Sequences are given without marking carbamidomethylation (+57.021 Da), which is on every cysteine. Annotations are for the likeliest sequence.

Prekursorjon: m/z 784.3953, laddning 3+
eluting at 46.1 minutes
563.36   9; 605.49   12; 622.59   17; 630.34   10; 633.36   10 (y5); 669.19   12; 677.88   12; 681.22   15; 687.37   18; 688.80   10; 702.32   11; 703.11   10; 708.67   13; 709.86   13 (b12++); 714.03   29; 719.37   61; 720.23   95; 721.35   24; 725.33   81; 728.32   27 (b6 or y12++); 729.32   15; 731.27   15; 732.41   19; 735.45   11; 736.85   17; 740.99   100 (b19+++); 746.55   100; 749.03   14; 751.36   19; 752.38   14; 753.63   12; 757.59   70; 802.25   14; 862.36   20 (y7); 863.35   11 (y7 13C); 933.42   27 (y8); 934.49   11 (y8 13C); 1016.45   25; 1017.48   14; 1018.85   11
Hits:
  DLSQRKPANNFM(ox)ATQRCGKL (good)
Calculated mass: 2350.1634 Da; Precursor mass error: +0.3 ppm; Intensity explained: 21%; Cleavages seen: 4 of 19; Protein match: Uba3-binding protein but2 (but2, P87167); Protein positions: 137-156; Precursor neutral mass: 2350.164 Da; Residues whose order the peaks leave open: D1-M12, T14-Q15, R16-K19

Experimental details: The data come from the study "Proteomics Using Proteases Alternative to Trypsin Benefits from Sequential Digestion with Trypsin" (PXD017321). Taxon: Schizosaccharomyces pombe OY26. Recorded for this sample: strain: oy26; material: whole cell lysate; extract: in-gel digest with AspN. The proteins were cleaved with Asp-N. Instrument = LTQ Orbitrap Elite; fragmentation = CID. Fragment masses are of low resolution, good to about 0.5 m/z.